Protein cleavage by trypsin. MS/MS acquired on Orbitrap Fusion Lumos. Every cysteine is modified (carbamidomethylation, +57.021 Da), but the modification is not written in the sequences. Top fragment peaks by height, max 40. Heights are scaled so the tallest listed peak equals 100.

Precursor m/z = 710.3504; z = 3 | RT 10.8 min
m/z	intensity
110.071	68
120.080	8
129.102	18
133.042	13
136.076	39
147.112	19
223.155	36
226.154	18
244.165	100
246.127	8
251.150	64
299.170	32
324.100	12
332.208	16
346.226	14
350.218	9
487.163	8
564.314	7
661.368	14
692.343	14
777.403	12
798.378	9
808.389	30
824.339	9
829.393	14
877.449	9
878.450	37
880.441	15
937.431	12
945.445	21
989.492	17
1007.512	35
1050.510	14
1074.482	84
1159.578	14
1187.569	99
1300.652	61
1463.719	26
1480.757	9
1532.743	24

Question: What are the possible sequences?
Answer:
  HLVVDEDHELIYCYVPK: 0.99

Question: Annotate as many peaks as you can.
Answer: 147.112 [y1 +K]; 244.165 [y2 +P]; 829.393 [y6]; 251.150 [b2 +HL]; 350.218 [b3 +V]; 564.314 [b5 +VD]; 808.389 [b7 +ED]; 945.445 [b8 +H]; 1074.482 [b9 +E]; 1187.569 [b10 +L]; 1300.652 [b11 +I]; 1463.719 [b12 +Y]; 129.102 [y1-18]; 226.154 [y2-18]; 332.208 [b3-18]; 223.155 [a2]; 1159.578 [a10]; 324.100 [internal YC]; 487.163 [internal YCY]; 110.071 [Imm-H]; 133.042 [Imm-C(cam)]; 136.076 [Imm-Y]